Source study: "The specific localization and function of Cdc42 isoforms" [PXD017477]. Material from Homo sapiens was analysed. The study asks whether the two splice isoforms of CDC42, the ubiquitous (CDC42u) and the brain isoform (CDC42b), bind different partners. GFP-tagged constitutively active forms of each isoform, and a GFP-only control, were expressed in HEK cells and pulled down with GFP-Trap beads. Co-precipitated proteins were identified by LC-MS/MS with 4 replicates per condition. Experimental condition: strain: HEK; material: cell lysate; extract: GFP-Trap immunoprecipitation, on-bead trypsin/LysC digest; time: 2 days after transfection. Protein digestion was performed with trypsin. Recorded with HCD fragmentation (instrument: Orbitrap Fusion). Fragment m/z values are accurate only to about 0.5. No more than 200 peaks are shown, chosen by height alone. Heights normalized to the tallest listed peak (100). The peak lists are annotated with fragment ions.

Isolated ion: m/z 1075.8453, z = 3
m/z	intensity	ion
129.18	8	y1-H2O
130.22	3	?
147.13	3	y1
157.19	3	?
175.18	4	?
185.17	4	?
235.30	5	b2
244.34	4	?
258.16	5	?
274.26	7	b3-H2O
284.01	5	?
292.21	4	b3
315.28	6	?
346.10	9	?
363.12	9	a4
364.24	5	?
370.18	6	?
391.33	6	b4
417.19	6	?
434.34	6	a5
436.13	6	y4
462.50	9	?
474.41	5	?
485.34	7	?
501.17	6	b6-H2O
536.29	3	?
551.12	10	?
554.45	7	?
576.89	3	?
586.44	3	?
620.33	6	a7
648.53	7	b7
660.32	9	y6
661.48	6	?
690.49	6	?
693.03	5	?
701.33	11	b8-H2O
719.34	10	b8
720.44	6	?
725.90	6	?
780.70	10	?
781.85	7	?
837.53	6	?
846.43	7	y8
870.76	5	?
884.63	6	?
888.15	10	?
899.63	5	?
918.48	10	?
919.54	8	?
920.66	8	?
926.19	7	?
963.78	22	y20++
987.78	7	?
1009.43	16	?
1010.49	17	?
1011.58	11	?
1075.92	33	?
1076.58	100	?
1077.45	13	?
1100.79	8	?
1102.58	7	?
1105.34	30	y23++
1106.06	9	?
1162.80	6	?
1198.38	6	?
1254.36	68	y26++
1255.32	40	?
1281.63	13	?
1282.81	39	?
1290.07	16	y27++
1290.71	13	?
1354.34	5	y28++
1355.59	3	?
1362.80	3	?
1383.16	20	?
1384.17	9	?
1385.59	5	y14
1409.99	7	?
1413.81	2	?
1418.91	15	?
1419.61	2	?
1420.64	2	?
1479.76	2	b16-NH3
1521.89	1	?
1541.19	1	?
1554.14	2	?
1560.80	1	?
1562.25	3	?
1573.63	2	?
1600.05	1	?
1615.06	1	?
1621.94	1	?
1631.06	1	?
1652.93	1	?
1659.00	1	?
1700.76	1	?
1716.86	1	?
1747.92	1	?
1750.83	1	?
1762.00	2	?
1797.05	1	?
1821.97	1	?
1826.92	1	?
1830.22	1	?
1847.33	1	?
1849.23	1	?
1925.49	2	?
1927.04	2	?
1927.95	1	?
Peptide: FSGVAGEAPSNPSVPVAVSSGPGRGDADSHASMK
Confidence: 0.90
Molecular formula: C135H213N41O49S
Error: -0.5 ppm
Matched intensity: 28%
Cleavages seen: 13 of 33
Observed mass: 3224.514 Da
Stretches of unproven order: F1-S2, A5-G6, P9-N11, P12-V14, P15-S20, G21-D26, A27-D28, S29-H30, A31-M33